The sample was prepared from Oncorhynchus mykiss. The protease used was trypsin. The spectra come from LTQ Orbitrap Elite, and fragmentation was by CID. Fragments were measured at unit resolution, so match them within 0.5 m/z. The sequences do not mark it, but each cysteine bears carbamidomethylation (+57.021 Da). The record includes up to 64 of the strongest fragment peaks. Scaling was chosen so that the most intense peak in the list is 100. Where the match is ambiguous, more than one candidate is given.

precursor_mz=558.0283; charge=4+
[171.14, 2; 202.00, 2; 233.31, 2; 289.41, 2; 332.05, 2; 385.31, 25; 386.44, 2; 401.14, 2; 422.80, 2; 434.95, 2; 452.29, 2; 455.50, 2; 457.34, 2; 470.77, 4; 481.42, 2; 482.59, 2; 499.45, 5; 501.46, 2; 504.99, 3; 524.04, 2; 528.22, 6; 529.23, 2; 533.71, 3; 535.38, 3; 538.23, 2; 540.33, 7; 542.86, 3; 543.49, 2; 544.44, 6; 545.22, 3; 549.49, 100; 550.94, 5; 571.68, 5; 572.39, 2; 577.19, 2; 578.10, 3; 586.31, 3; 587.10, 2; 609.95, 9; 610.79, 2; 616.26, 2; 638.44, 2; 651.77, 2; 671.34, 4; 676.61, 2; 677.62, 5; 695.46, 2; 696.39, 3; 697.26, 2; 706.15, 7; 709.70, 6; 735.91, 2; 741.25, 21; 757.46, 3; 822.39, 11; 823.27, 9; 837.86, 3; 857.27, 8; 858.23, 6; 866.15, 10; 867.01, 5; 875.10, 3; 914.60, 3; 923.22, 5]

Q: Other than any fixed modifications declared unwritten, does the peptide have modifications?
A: None to report.

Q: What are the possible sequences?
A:
  LSCHFSQAIHLDAYSNPLR, very strong, 99%

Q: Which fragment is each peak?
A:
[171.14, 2 [?]; 202.00, 2 [?]; 233.31, 2 [?]; 289.41, 2 [?]; 332.05, 2 [?]; 385.31, 25 [y(3)]; 386.44, 2 [y(3) M+1]; 401.14, 2 [?]; 422.80, 2 [?]; 434.95, 2 [?]; 452.29, 2 [?]; 455.50, 2 [?]; 457.34, 2 [?]; 470.77, 4 [?]; 481.42, 2 [?]; 482.59, 2 [?]; 499.45, 5 [y(4)]; 501.46, 2 [?]; 504.99, 3 [?]; 524.04, 2 [?]; 528.22, 6 [?]; 529.23, 2 [?]; 533.71, 3 [?]; 535.38, 3 [?]; 538.23, 2 [?]; 540.33, 7 [?]; 542.86, 3 [?]; 543.49, 2 [?]; 544.44, 6 [?]; 545.22, 3 [?]; 549.49, 100 [?]; 550.94, 5 [?]; 571.68, 5 [?]; 572.39, 2 [?]; 577.19, 2 [?]; 578.10, 3 [?]; 586.31, 3 [y(5)]; 587.10, 2 [?]; 609.95, 9 [b(16)-18^3+ or b(16)-17^3+]; 610.79, 2 [?]; 616.26, 2 [?]; 638.44, 2 [?]; 651.77, 2 [?]; 671.34, 4 [?]; 676.61, 2 [?]; 677.62, 5 [?]; 695.46, 2 [?]; 696.39, 3 [?]; 697.26, 2 [?]; 706.15, 7 [?]; 709.70, 6 [?]; 735.91, 2 [?]; 741.25, 21 [b(13)^2+]; 757.46, 3 [?]; 822.39, 11 [b(14)^2+]; 823.27, 9 [?]; 837.86, 3 [?]; 857.27, 8 [?]; 858.23, 6 [?]; 866.15, 10 [b(15)^2+]; 867.01, 5 [?]; 875.10, 3 [?]; 914.60, 3 [?]; 923.22, 5 [?]]

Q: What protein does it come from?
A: Vitellogenin (vtg1, Q92093), residues 623 to 641; the same sequence is also encoded elsewhere (other genes: 42).

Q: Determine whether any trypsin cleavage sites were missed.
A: No missed sites.